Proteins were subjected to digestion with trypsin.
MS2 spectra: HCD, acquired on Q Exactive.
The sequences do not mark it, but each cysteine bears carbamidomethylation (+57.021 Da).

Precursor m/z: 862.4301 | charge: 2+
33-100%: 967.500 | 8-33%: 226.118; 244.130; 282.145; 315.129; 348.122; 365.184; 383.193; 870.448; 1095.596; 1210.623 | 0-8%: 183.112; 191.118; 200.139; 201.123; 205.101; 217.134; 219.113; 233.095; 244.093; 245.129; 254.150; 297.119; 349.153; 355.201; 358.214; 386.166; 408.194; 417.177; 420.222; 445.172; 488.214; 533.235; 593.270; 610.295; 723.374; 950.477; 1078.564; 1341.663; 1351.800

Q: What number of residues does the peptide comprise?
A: It contains 15 residues.

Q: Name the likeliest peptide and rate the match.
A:
1) (pyro)-QAVTMDKPFLNAYSR (confidence 0.99)

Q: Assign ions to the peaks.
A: 183.112 internal-VT-H2O; 201.123 internal-VT; 205.101 internal-TM-CO; 217.134 internal-PF-CO; 233.095 internal-TM; 244.130 internal-DK; 245.129 internal-PF; 254.150 a3; 282.145 b3; 348.122 internal-TMD; 349.153 internal-NAY; 355.201 a4; 358.214 internal-PFL; 365.184 b4-H2O; 383.193 b4; 593.270 y5-NH3; 610.295 y5; 723.374 y6; 870.448 y7; 950.477 y8-NH3; 967.500 y8; 1078.564 y9-NH3; 1095.596 y9; 1210.623 y10; 1341.663 y11